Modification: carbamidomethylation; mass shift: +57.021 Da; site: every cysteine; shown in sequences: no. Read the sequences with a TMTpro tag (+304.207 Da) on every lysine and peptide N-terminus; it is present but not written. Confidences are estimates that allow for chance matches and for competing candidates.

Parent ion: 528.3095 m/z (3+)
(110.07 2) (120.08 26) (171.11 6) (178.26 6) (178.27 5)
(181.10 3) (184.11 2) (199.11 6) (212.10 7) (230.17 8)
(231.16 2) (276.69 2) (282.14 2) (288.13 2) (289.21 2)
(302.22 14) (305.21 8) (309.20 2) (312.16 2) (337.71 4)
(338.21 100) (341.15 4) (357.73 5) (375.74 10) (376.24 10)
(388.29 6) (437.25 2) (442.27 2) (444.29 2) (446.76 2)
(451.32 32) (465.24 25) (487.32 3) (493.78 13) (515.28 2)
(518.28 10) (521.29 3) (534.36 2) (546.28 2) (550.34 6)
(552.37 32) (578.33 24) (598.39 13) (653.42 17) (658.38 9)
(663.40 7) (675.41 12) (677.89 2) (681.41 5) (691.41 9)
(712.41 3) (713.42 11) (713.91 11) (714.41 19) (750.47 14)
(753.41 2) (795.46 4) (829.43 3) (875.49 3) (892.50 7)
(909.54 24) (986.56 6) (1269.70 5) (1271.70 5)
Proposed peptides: {"CIIPNETK": "50%", "CLIPNETK": "50%"}
The I/L forms fit the peaks equally well.
Observed mass: 1581.907 Da
Matched peaks, taking the likeliest candidate:
276.69,y2++
305.21,whole tag
341.15,int PNE
437.25,a1+
446.76,y5++
451.32,y1+
465.24,b1+
534.36,y2-H2O+
550.34,a2+
552.37,y2+
578.33,b2+
663.40,y3-H2O+
681.41,y3+
691.41,b3+
795.46,y4+
875.49,y5-NH3+
892.50,y5+

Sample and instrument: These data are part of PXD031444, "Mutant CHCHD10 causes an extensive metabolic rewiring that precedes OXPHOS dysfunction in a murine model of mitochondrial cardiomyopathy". Biological source: Mus musculus. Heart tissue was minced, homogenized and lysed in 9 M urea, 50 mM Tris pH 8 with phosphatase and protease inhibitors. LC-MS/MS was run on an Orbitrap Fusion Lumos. Recorded for this sample: material: heart. Proteins were digested with trypsin. Fragmentation by HCD; spectra measured on Orbitrap Fusion Lumos.